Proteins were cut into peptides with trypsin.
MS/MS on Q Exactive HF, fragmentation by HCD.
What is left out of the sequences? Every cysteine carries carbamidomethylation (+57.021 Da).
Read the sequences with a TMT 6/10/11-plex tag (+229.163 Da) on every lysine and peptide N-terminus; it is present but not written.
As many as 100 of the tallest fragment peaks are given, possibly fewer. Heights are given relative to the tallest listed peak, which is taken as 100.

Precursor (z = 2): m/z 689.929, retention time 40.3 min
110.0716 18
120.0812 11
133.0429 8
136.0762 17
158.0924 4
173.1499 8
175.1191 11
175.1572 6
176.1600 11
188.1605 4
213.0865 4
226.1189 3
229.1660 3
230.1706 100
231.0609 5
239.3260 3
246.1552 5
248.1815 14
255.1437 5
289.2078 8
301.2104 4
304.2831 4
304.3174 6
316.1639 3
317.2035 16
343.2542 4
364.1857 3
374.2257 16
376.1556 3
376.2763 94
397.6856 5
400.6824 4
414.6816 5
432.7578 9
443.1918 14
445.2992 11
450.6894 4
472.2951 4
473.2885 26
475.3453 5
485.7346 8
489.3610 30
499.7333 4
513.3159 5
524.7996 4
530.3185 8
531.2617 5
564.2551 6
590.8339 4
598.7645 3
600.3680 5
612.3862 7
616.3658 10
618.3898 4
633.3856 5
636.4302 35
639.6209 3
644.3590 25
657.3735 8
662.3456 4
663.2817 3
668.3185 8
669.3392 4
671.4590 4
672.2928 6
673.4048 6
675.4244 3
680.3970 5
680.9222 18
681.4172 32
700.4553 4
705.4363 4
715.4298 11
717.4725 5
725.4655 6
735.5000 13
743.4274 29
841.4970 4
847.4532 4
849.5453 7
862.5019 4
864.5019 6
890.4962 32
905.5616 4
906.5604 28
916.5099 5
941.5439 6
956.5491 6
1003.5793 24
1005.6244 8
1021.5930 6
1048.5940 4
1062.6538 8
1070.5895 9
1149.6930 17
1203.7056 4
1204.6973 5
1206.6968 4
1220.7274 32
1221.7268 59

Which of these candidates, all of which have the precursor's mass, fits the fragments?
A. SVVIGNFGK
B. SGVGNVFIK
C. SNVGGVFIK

Option B, SGVGNVFIK.

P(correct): 99%
Fragment matches: 120.08 = F immonium; 230.17 = whole tag; 289.21 = a1; 317.20 = b1; 374.23 = b2; 376.28 = y1; 445.30 = a3; 473.29 = b3; 489.36 = y2; 530.32 = b4; 616.37 = a5; 636.43 = y3; 644.36 = b5; 680.92 = precursor-H2O^2+; 681.42 = precursor-NH3^2+; 715.43 = a6; 735.50 = y4; 743.43 = b6; 849.55 = y5; 862.50 = a7; 890.50 = b7; 906.56 = y6; 1003.58 = b8; 1005.62 = y7; 1062.65 = y8